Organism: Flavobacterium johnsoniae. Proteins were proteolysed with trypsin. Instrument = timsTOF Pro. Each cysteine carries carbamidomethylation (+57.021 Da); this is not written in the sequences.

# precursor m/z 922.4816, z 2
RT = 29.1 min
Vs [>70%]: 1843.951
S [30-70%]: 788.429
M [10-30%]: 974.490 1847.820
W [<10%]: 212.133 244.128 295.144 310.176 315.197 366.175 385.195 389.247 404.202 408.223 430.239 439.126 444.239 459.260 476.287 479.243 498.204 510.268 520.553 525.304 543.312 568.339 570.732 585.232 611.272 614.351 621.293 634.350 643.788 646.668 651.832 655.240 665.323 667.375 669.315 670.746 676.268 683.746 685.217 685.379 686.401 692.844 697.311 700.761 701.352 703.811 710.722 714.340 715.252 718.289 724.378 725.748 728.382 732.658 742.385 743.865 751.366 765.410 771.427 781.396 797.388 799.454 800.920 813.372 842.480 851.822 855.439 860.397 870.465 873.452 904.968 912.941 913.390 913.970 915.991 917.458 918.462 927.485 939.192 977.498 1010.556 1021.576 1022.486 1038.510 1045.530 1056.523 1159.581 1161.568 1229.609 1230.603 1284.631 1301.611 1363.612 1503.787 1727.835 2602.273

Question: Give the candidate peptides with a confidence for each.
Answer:
1. VSGVSIAANAGQ(+0.98)PGSASTIR 99%

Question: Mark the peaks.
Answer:
m/z 389.247: y3
m/z 476.287: y4
m/z 634.350: y6
m/z 788.429: y8
m/z 917.458: y9
m/z 974.490: y10
m/z 1045.530: y11
m/z 1159.581: y12
m/z 1230.603: y13
m/z 800.920: y17 2+
m/z 244.128: b3
m/z 543.312: b6
m/z 614.351: b7
m/z 685.379: b8
m/z 870.465: b10
m/z 927.485: b11
m/z 1056.523: b12
m/z 459.260: y4-NH3
m/z 479.243: y10-NH3 2+
m/z 1284.631: y14-NH3
m/z 742.385: y16-H2O 2+
m/z 1727.835: y19-NH3
m/z 525.304: b6-H2O
m/z 667.375: b8-H2O
m/z 1038.510: b12-H2O
m/z 913.970: prec-NH3 2+
m/z 1843.951: prec

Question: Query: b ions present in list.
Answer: b3, b6, b7, b8, b10, b11 and b12.

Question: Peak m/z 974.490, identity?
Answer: Peak at m/z 974.490, assigned y10: the last 10 residues (GQPGSASTIR), charge 1+.